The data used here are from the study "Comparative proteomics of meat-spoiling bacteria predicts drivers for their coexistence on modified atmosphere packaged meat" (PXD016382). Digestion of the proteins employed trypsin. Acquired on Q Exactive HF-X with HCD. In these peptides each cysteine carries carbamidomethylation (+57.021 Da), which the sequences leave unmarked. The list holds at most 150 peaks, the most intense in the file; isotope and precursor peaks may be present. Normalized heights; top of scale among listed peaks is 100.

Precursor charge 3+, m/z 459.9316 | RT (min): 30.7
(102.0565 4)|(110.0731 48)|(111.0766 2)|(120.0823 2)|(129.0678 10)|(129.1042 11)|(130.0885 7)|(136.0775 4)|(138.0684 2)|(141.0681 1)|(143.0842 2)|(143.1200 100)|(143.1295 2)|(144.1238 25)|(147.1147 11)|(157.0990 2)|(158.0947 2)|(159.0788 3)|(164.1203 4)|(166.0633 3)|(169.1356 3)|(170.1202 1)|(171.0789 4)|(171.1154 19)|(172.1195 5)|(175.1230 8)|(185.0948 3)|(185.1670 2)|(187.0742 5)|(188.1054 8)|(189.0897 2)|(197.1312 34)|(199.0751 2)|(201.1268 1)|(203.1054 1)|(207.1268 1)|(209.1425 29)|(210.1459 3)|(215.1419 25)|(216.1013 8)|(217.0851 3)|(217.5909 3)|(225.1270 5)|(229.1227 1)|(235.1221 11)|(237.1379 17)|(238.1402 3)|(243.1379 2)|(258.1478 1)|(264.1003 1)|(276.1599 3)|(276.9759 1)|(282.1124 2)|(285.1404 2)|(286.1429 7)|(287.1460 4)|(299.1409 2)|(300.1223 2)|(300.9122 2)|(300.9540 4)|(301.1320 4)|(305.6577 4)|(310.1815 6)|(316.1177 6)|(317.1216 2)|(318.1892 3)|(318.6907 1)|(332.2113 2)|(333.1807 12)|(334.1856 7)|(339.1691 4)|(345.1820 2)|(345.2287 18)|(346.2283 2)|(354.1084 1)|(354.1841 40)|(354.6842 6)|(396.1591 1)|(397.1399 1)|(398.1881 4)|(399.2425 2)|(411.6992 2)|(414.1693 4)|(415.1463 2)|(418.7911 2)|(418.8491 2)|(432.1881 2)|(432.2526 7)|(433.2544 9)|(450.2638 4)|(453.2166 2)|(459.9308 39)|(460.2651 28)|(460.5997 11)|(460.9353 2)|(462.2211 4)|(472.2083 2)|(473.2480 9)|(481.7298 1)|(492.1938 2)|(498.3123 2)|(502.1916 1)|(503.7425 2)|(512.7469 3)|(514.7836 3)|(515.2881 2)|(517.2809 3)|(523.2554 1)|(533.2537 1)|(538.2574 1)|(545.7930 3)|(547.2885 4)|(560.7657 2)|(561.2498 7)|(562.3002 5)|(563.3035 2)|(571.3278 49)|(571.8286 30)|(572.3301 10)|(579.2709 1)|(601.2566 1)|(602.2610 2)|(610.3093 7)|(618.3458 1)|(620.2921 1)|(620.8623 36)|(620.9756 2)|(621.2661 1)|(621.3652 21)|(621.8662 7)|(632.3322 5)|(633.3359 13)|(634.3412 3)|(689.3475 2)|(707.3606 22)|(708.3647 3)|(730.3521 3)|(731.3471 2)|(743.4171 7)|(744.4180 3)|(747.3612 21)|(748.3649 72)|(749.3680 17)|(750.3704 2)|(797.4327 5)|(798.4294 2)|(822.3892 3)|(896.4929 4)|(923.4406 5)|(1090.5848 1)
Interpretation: HVLERPVSDGIR
Probability correct: 99%
Could also be: nothing close
Formula: C59H100N20O18
Calculated mass: 1376.7524 Da
Precursor error: +14.9 ppm
Explained intensity: 36%
Order not fixed by the main ion series: P6-V7, S8-D9
Labelled peaks: 102.0565 (immonium E) | 110.0731 (immonium H) | 111.0766 (immonium H iso1) | 158.0947 (y1-NH3+) | 175.1230 (y1+) | 209.1425 (a2+) | 210.1459 (a2+ iso1) | 237.1379 (b2+) | 238.1402 (b2+ iso1) | 286.1429 (internal-DGI) | 318.1892 (b5++) | 318.6907 (b5++ iso1) | 332.2113 (b3-H2O+) | 345.2287 (y3+) | 346.2283 (y3+ iso1) | 399.2425 (internal-LER) | 450.2638 (y8++) | 459.9308 (prec+++) | 460.2651 (prec+++ iso1) | 460.5997 (prec+++ iso2) | 460.9353 (prec+++ iso3) | 498.3123 (internal-VLER) | 514.7836 (y9++) | 515.2881 (y9++ iso1) | 517.2809 (b9++) | 545.7930 (b10++) | 547.2885 (y5+) | 571.3278 (y10++) | 571.8286 (y10++ iso1) | 572.3301 (y10++ iso2) | 618.3458 (b5-NH3+) | 620.8623 (y11++) | 621.3652 (y11++ iso1) | 621.8662 (y11++ iso2) | 743.4171 (y7+) | 744.4180 (y7+ iso1) | 1090.5848 (b10+)
Likely also present: EINTTDPHYYK, 3+, precursor 460.89. Ions: 147.1147 (y1+) | 243.1379 (b2+) | 310.1815 (y2+) | 473.2480 (y3+) | 610.3093 (y4+) | 707.3606 (y5+) | 822.3892 (y6+) | 923.4406 (y7+)